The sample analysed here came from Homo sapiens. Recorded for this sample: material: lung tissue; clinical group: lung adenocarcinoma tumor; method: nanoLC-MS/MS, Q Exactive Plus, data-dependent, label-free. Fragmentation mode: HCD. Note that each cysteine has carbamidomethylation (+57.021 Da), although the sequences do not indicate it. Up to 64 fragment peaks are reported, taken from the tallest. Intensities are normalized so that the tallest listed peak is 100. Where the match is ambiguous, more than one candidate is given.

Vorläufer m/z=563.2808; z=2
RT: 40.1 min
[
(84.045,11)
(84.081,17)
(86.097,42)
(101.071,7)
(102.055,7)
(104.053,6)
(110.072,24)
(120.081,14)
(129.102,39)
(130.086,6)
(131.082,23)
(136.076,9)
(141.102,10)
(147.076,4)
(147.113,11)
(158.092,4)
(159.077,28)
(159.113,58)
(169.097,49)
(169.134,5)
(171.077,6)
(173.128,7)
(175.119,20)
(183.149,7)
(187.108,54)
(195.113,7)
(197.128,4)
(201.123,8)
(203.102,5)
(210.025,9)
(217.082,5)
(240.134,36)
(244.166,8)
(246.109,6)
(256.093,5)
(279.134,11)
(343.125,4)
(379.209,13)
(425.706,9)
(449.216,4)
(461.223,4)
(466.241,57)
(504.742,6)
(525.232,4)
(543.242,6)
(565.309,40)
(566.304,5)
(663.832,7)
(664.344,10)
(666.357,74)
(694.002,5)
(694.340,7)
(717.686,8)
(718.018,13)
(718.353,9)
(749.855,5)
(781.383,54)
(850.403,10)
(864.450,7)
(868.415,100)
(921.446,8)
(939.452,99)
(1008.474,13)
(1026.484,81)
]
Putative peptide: VSASDTVSGFR
Posterior probability: 99%
Alternatives: -
PTMs: none
Elemental formula: C47H76N14O18
Intensity explained: 72%
Bond coverage: 9 of 10
Species: Homo sapiens
Measured neutral mass: 1124.547 Da
Residues the ladder does not order: G9-F10
Assigned peaks: 120.081 is immonium F | 131.082 is internal SA-CO | 158.092 is y1-NH3 | 159.077 is internal SA | 159.113 is a2 | 169.097 is b2-H2O | 173.128 is internal TV-CO | 175.119 is y1 | 187.108 is b2 | 201.123 is internal TV | 217.082 is internal DT | 240.134 is b3-H2O | 246.109 is internal SAS | 379.209 is y3 | 425.706 is y8-H2O 2+ | 449.216 is y4-NH3 | 461.223 is y9-H2O 2+ | 466.241 is y4 | 504.742 is y10-H2O 2+ | 543.242 is b6-H2O | 565.309 is y5 | 666.357 is y6 | 781.383 is y7 | 850.403 is y8-H2O | 868.415 is y8 | 921.446 is y9-H2O | 939.452 is y9 | 1008.474 is y10-H2O | 1026.484 is y10